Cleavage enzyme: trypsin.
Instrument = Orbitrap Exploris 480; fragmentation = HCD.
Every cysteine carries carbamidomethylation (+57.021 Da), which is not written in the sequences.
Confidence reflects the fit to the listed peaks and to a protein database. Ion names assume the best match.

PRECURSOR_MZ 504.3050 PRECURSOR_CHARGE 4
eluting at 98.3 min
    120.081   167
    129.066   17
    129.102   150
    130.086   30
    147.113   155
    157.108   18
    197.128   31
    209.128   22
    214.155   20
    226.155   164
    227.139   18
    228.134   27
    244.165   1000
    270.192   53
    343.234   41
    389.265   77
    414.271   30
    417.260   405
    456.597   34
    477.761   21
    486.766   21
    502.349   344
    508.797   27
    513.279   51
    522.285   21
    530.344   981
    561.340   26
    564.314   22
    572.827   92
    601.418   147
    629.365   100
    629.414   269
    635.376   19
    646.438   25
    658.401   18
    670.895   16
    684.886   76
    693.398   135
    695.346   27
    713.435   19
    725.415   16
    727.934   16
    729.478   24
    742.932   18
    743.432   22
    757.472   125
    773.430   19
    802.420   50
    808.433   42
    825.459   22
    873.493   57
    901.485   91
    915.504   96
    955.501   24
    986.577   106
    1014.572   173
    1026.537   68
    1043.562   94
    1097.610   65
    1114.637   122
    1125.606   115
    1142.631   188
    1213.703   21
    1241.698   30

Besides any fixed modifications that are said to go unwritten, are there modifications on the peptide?
No modification to report.

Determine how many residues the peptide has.
Residues: 17.

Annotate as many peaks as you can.
147.11 [y1], 244.17 [y2], 343.23 [y3], 414.27 [y4], 561.34 [y5], 508.80 [y9²⁺], 572.83 [y10²⁺], 629.37 [y11²⁺], 693.40 [y12²⁺], 742.93 [y13²⁺], 270.19 [b2], 417.26 [b3], 530.34 [b4], 629.41 [b5], 757.47 [b6], 635.38 [b10²⁺], 670.90 [b11²⁺], 129.10 [y1-H2O], 130.09 [y1-NH3], 226.16 [y2-H2O], 227.14 [y2-NH3], 564.31 [y10-NH3²⁺], 684.89 [y12-NH3²⁺], 389.27 [a3], 502.35 [a4], 601.42 [a5], 729.48 [a6], 197.13 [internal VP], 228.13 [internal VQ], 513.28 [internal LQDR], 120.08 [F immonium], 743.43 [y13²⁺+i]

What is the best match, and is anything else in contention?
1) RLFLVQLQDRALFAVPK 99%

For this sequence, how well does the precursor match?
The expected m/z is 504.3045, making the error +1.1 ppm.